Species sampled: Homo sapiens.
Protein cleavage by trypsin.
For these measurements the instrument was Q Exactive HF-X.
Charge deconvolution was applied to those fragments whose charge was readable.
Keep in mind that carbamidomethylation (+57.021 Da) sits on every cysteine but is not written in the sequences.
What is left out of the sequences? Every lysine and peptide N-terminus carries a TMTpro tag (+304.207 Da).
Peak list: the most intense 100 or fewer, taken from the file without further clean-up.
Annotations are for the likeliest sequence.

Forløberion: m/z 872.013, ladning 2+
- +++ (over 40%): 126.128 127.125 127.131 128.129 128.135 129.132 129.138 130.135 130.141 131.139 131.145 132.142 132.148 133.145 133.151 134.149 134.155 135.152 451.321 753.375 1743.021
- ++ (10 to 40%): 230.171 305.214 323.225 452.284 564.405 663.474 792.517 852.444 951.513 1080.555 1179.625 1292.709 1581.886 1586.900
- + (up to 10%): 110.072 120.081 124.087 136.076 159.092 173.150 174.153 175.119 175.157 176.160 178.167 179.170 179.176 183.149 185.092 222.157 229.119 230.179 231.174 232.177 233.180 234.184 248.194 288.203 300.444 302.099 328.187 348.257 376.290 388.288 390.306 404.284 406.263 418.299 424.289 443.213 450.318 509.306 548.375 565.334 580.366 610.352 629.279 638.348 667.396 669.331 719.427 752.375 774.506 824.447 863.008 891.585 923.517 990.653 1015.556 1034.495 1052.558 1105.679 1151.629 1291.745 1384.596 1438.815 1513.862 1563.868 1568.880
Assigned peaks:
mz,ion
120.081,imm. F
126.128,tag reporter
127.125,tag reporter
127.131,tag reporter
128.129,tag reporter
128.135,tag reporter
129.132,tag reporter
129.138,tag reporter
130.135,tag reporter
130.141,tag reporter
131.139,tag reporter
131.145,tag reporter
132.142,tag reporter
132.148,tag reporter
133.145,tag reporter
133.151,tag reporter
134.149,tag reporter
134.155,tag reporter
135.152,tag reporter
229.119,internal VE
302.099,internal GED
305.214,cleaved tag
328.187,internal VVE
424.289,a1
443.213,internal EDVV
451.321,y1
452.284,b1
509.306,b2
564.405,y2
610.352,a3
638.348,b3
663.474,y3
753.375,b4
774.506,y4-H2O
792.517,y4
824.447,a5
852.444,b5
863.008,precursor-H2O++
891.585,y5
923.517,a6
951.513,b6
990.653,y6
1052.558,a7
1080.555,b7
1105.679,y7
1151.629,a8
1179.625,b8
1291.745,y9
1292.709,b9
1743.021,precursor
Leading candidate: FGEDVVEVIK (confidence 99%)
Mods: only the fixed ones | Elemental formula: C68[13C]14H133N13[15N]4O23 | Calculated mass: 1742.0111 Da | Intensity explained: 89% | Taxon: Homo sapiens | Order not fixed by the main ion series: none